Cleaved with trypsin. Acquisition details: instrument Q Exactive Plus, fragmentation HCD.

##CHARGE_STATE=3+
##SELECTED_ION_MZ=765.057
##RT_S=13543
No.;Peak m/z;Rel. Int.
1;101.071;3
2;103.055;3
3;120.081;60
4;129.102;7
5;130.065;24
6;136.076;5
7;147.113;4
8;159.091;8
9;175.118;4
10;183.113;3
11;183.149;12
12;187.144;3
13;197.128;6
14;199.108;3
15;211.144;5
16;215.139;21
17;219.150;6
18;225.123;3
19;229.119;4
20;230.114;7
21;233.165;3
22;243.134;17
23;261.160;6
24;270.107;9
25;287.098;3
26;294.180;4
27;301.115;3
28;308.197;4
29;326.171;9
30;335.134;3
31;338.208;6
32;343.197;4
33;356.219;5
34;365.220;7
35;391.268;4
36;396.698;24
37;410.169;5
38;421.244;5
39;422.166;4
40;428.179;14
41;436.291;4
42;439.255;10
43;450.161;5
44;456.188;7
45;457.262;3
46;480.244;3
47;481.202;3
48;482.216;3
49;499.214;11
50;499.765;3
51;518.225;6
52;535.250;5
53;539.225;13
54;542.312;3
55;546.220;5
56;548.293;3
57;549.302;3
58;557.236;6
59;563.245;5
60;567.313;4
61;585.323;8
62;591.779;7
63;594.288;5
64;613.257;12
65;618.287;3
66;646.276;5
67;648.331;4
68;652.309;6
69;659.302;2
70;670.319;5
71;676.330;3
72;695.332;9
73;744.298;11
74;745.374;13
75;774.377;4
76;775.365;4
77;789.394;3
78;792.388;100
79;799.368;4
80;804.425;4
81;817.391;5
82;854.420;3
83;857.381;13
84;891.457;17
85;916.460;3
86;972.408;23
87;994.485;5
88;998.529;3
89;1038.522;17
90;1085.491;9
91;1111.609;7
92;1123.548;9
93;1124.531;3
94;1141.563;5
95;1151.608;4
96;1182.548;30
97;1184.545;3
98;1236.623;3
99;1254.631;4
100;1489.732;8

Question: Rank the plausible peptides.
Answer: LDGNYLKPPIPLDLMMC[Carbamidomethyl]FR
Match confidence: 0.99

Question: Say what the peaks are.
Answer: 175.118 y1 | 482.216 y3 | 613.257 y4 | 744.298 y5 | 857.381 y6 | 972.408 y7 | 1085.491 y8 | 1182.548 y9 | 591.779 y9++ | 1489.732 y12 | 745.374 y12++ | 229.119 b2 | 563.245 b5 | 676.330 b6 | 804.425 b7 | 998.529 b9 | 499.765 b9++ | 1111.609 b10 | 546.220 b5-NH3 | 659.302 b6-NH3 | 535.250 a5 | 648.331 a6 | 287.098 int. DGN | 308.197 int. PPI | 326.171 int. PLD | 335.134 int. GNY | 436.291 int. LKPP | 439.255 int. IPLD | 450.161 int. DGNY | 120.081 immonium F | 136.076 immonium Y
Probably co-isolated: ELLTQPGDWTLFVPTNDAFK, 3+, precursor 764.72. Ions: 147.113 y1 | 243.134 b2 | 294.180 y2 | 356.219 b3 | 365.220 y3 | 457.262 b4 | 480.244 y4 | 585.323 b5 | 594.288 y5 | 695.332 y6 | 792.388 y7 | 854.420 b8 | 891.457 y8 | 1038.522 y9 | 1151.608 y10 | 1254.631 b11